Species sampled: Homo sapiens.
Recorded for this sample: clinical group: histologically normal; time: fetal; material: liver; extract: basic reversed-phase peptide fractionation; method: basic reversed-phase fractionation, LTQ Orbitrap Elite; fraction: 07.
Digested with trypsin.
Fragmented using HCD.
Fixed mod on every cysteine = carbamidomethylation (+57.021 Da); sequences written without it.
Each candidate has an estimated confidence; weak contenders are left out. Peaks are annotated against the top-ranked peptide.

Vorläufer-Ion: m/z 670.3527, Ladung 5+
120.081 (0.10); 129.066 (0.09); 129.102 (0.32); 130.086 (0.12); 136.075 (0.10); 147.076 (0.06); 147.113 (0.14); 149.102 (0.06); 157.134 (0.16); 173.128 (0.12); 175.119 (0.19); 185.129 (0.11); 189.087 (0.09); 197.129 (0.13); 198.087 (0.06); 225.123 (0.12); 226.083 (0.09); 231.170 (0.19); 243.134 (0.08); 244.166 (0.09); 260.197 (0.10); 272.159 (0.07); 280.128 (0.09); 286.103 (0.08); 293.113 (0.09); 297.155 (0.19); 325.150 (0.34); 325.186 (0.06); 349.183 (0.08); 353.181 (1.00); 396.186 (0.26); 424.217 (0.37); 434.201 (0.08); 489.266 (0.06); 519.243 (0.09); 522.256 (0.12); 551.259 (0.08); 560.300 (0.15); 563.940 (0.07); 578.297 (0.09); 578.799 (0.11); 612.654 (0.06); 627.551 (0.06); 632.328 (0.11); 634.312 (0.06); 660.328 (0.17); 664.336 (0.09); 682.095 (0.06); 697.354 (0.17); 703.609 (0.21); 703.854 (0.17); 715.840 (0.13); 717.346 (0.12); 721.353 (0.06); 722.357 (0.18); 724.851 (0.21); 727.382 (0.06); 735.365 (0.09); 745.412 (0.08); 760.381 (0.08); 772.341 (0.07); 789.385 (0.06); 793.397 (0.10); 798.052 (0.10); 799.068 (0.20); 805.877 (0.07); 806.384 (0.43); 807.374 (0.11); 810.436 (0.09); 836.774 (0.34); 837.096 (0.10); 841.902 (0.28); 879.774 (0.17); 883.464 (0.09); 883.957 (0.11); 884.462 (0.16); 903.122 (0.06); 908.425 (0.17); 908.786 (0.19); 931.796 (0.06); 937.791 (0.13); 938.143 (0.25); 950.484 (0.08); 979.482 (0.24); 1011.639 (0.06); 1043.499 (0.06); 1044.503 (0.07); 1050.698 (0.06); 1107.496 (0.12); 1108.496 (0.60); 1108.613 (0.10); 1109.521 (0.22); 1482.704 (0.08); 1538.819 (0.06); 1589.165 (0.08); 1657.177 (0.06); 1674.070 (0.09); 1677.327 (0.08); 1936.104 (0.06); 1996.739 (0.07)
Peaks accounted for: b3+ at 353.181, b4+ at 424.217, y22+++ at 836.774, y1-H2O+ at 129.102, y21+++ at 799.068, y24+++ at 908.786, y6+ at 697.354, y23+++ at 879.774, b24+++ at 884.462, y5+ at 560.300, y1+ at 147.113, y25+++ at 937.791, a2+ at 197.129, b2+ at 225.123, y1-NH3+ at 130.086, y7+ at 810.436, y6++ at 349.183, internal-ALS at 272.159, a3+ at 325.186, y4+ at 489.266
Putative peptide: [Gln->pyro-Glu]-QLQALSSELAQARDETKKTQNDVLHAENVK (prob. 90%)
Elemental formula: C141H235N43O51
Bonds covered: 13 of 29
Source protein: Radixin (RDX, P35241)
Residues whose order the peaks leave open: Q1-L2, A10-V23, E27-V29